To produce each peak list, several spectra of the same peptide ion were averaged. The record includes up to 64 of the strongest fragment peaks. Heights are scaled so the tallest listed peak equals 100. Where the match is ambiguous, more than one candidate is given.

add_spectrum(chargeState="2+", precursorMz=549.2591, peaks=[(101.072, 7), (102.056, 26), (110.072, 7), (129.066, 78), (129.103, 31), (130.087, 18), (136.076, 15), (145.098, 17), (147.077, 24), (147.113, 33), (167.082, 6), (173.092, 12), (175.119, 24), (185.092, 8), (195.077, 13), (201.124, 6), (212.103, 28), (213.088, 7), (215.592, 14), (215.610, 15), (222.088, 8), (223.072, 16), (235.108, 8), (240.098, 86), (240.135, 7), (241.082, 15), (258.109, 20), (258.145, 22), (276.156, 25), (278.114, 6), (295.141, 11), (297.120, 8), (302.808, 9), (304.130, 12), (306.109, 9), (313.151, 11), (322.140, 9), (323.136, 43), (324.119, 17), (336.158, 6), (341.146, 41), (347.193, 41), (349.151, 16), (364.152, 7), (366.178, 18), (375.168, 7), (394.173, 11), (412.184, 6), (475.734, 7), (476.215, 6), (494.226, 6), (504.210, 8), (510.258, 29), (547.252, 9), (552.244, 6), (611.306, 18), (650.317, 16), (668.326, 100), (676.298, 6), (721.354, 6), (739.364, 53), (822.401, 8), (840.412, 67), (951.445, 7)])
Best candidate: EQTAGTYAEK
Match confidence: confident
PTMs: none
Molecular formula: C46H72N12O19
Explained intensity: 68%
Stretches of unproven order: E1-Q2
Annotation: 101.07 [imm(Q)]; 102.06 [a1]; 129.07 [internal AG]; 129.10 [y1-H2O]; 130.09 [y1-NH3]; 136.08 [imm(Y)]; 145.10 [internal TA-CO]; 147.11 [y1]; 173.09 [internal TA]; 235.11 [internal YA]; 240.10 [b2-H2O]; 241.08 [b2-NH3]; 258.11 [b2]; 258.15 [y2-H2O]; 276.16 [y2]; 304.13 [internal GTY-H2O]; 322.14 [internal GTY]; 336.16 [internal TYA]; 341.15 [b3-H2O]; 347.19 [y3]; 364.15 [internal YAE]; 412.18 [b4-H2O]; 475.73 [y9-H2O++]; 510.26 [y4]; 611.31 [y5]; 650.32 [y6-H2O]; 668.33 [y6]; 721.35 [y7-H2O]; 739.36 [y7]; 822.40 [y8-H2O]; 840.41 [y8]; 951.45 [y9-NH3]

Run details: The sample derives from Escherichia coli. Method used for fragmentation: HCD.